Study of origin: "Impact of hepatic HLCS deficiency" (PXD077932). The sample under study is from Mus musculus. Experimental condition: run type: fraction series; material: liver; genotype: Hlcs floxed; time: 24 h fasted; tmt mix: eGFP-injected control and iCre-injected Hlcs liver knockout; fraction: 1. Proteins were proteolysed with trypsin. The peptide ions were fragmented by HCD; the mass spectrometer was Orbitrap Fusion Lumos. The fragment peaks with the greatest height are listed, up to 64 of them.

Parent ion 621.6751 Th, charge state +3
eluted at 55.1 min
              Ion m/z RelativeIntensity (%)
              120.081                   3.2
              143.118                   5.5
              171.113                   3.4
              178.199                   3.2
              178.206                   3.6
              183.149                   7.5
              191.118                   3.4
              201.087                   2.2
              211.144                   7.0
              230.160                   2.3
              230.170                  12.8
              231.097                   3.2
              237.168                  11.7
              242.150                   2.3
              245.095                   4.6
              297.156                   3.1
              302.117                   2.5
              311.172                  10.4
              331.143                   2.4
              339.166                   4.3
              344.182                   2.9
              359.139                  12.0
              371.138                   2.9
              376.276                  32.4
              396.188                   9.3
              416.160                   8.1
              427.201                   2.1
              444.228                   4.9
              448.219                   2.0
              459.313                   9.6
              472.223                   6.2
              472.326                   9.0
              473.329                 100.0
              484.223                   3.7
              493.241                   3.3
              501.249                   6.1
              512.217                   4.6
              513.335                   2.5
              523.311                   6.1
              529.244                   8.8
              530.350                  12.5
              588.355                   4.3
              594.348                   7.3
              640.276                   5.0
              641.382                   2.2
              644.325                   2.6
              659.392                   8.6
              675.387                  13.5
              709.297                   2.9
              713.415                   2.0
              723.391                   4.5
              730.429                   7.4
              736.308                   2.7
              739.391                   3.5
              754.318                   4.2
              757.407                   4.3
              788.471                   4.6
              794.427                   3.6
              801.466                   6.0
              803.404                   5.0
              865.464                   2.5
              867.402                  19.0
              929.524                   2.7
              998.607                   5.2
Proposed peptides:
* VAGSVTELIQAAEAM[Oxidation]K[TMT6plex] (0.99)
Elemental formula: C77[13C]4H140N19[15N]O27S
Cleavages seen: 9 of 15
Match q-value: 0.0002
Protein's organism: Mus musculus
Measured neutral mass: 1862.003 Da
Identified fragments:
y1 376.28
y2 523.31
y3 594.35
y4 723.39
y5 794.43
y6 865.46
b2 171.11
b7 644.33
b8 757.41
y2-CH4SO 459.31
y3-CH4SO 530.35
y4-CH4SO 659.39
y5-CH4SO 730.43
y6-CH4SO 801.47
y7-CH4SO 929.52
b4-H2O 297.16
b8-H2O 739.39
a2 143.12
cleaved tag 230.17